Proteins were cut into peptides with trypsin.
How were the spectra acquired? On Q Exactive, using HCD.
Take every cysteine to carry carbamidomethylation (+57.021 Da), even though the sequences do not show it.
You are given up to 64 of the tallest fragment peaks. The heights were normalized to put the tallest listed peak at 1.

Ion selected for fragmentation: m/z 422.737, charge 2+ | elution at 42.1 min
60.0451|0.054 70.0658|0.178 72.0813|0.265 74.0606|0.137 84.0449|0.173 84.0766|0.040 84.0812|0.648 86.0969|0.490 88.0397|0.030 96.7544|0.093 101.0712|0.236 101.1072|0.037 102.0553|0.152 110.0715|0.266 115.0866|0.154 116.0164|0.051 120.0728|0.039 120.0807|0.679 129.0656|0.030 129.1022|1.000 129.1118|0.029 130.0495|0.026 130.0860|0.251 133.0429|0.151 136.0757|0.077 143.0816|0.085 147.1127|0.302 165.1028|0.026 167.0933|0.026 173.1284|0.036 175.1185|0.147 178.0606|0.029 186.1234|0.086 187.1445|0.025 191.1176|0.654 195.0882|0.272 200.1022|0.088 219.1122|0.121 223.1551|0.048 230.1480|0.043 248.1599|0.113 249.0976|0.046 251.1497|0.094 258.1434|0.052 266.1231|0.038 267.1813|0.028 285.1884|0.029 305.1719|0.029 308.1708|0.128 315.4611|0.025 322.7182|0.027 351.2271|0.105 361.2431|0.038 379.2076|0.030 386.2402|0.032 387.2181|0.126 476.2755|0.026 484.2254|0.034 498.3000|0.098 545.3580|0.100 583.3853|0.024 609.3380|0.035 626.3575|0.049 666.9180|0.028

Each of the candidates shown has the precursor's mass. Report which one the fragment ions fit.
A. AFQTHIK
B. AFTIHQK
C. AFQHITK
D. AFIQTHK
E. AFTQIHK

C (AFQHITK). b and y ions that find a matching peak: 5 for A, 4 for B, 8 for C, 4 for D and 4 for E.

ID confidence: 99%
Fragment assignments: 74.0606 [imm T] | 84.0449 [imm Q-NH3] | 84.0812 [imm K-NH3] | 86.0969 [imm L/I] | 101.0712 [imm Q] | 101.1072 [imm K] | 110.0715 [imm H] | 120.0807 [imm F] | 129.1022 [y1-H2O] | 130.0860 [y1-NH3] | 147.1127 [y1] | 191.1176 [a2] | 219.1122 [b2] | 230.1480 [y2-H2O] | 248.1599 [y2] | 305.1719 [y5-NH3(2+)] | 361.2431 [y3] | 379.2076 [int. QHI] | 387.2181 [y6(2+)] | 484.2254 [b4] | 498.3000 [y4] | 609.3380 [y5-NH3] | 626.3575 [y5]